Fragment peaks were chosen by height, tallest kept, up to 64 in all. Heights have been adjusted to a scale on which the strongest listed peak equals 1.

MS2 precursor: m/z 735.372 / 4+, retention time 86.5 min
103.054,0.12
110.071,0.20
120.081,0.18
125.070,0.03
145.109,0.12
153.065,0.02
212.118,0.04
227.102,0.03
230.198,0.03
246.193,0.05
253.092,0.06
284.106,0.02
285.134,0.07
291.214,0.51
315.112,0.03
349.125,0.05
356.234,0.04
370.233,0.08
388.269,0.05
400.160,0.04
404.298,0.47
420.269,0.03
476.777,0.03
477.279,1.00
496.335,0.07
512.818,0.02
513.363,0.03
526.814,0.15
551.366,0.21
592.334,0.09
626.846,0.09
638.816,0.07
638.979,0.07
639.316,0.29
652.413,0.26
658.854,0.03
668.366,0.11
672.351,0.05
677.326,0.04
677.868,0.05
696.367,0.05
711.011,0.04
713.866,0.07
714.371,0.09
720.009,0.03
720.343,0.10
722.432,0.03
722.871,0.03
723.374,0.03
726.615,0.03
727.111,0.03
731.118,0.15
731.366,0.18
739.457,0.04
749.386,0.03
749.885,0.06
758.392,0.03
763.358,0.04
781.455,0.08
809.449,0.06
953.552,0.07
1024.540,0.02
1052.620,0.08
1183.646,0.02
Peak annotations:
| m/z | ion |
|---|---|
| 291.214 | y1 +K[+144.1021] |
| 404.298 | y2 +L |
| 551.366 | y3 +F |
| 652.413 | y4 +T |
| 781.455 | y5 +E |
| 1024.540 | y7 +NE |
| 638.816 | y9(2+) +HD |
| 513.363 | b3 +[+144.1021]-LVR |
| 739.457 | b5 +PE |
| 370.233 | b5(2+) |
| 953.552 | b7 +VD |
| 477.279 | b7(2+) |
| 1052.620 | b8 +V |
| 526.814 | b8(2+) |
| 592.334 | b9(2+) +M |
| 672.351 | b10(2+) +C[+57.0215] |
| 722.871 | b11(2+) +T |
| 758.392 | b12(2+) +A |
| 638.979 | b15(3+) +FHD |
| 720.009 | b17(3+) +NE |
| 496.335 | b3-NH3 |
| 722.432 | b5-NH3 |
| 713.866 | b11-H2O(2+) |
| 749.386 | b12-H2O(2+) |
| 230.198 | a1 |
| 731.118 | parent-NH3(4+) |
| 227.102 | int PE |
| 253.092 | int HD |
| 285.134 | int FH |
| 400.160 | int FHD |
| 110.071 | Imm-H |
| 120.081 | Imm-F |
| 145.109 | tag ion |
| 714.371 | b11-H2O(2+) 13C |
| 723.374 | b11(2+) 13C |
| 731.366 | parent-NH3(4+) 13C |
First choice: [+144.1021]-LVRPEVDVMC[+57.0215]TAFHDNEETFLK[+144.1021] (confidence 0.99)
Mods: an iTRAQ 4-plex tag on the N-terminus, carbamidomethylation on C10 and an iTRAQ 4-plex tag on K22; Calculated monoisotopic mass: 2937.4608 Da; Share of listed intensity explained: 75%; Backbone bonds with an ion: 15 of 21; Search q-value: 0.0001; Source protein: Albumin (ALB, P02768); Position in protein: 139-160; Organism: Homo sapiens; Neutral mass: 2937.459 Da; Order not shown by the fragments: L1-R3, P4-E5, V6-D7, H14-D15, N16-E17

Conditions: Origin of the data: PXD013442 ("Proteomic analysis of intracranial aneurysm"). Derived from Homo sapiens. Digestion: trypsin. The spectra come from LTQ Orbitrap, and fragmentation was by HCD.